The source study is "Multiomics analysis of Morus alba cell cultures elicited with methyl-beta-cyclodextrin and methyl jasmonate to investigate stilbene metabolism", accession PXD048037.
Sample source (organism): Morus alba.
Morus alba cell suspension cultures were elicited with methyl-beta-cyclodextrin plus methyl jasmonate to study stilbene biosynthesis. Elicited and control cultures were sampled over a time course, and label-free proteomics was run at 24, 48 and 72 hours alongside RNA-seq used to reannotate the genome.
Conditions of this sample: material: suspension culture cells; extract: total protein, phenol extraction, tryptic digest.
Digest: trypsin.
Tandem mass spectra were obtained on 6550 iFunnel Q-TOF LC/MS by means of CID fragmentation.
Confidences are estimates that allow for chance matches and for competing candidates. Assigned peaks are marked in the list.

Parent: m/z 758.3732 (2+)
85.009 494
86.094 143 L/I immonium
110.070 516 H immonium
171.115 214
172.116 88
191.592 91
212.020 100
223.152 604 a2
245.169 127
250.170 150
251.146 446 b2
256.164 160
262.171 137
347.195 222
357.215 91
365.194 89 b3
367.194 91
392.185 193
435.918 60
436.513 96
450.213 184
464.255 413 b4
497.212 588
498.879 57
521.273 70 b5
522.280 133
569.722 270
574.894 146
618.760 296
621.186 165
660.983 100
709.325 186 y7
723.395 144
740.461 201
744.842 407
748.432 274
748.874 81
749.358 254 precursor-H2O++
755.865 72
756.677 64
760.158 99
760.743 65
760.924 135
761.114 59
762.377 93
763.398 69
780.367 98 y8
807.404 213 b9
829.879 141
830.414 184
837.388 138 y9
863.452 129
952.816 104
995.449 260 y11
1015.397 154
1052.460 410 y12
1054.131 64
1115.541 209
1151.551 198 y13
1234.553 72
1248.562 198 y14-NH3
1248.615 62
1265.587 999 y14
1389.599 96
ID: HLNVGGTGAGGGESFR
Probability: 0.90
Not ruled out: none
Mods: none
Chemical formula: C63H98N22O22
Error: +6.1 ppm
Intensity explained: 42%
Cleavages seen: 7 of 15
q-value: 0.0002
Source protein: 21 kDa protein (L484_011998, W9RGV6)
Order not fixed by the main ion series: H1-L2, G6-T7, G10-R16